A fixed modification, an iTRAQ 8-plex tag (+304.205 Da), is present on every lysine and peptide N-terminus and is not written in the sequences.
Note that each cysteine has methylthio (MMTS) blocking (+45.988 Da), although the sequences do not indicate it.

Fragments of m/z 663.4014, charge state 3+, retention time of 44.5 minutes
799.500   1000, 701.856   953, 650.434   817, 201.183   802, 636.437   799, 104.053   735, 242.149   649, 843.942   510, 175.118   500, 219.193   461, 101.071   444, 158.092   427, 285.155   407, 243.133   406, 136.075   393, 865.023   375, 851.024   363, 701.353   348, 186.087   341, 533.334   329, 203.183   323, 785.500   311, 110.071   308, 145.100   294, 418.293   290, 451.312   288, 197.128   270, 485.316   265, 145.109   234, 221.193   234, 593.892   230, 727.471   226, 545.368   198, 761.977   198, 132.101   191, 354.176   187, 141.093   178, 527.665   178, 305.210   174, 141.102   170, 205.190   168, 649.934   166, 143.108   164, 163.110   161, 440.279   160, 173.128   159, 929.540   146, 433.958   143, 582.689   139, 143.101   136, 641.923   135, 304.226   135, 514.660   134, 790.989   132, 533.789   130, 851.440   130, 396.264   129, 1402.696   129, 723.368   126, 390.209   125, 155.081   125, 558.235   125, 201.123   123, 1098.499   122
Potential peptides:
1. KRPVPIPGSGMQL (confidence 99%)
Molecular formula: C75[13C]14H154N24[15N]2O22S | Calculated mass: 1987.1862 Da | Share of listed intensity explained: 31% | Backbone bonds with an ion: 7 of 12 | Neutral mass: 1987.182 Da | Order not shown by the fragments: K1-V4, P7-G8, S9-G10
Peak identities: 101.071 = immonium Q; 104.053 = immonium M; 132.101 = y1; 242.149 = y2-H2O; 243.133 = y2-NH3; 305.210 = intact tag; 545.368 = b4++; 593.892 = b5++; 641.923 = b6-NH3++; 650.434 = b6++; 727.471 = b8++; 761.977 = b9-H2O++; 790.989 = b10-NH3++; 799.500 = b10++; 865.023 = b11++

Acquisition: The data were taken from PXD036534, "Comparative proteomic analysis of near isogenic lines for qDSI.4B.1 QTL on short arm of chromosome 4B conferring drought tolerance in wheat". The sample material stems from Triticum aestivum. Flag leaf protein extracted in SDS buffer, chloroform/methanol precipitated, trypsin digested, reduced/alkylated (TCEP/MMTS), iTRAQ 8-plex labelled and pooled; high-pH C18 fractionation into 12 fractions; nanoLC C18 on Q Exactive HF, data-dependent MS/MS. Experimental condition: strain: near-isogenic line pair qDSI.4B.1-8; material: flag leaf; time: 7 days after anthesis; fraction: 8. Proteins were digested with trypsin. Data were collected on Q Exactive HF.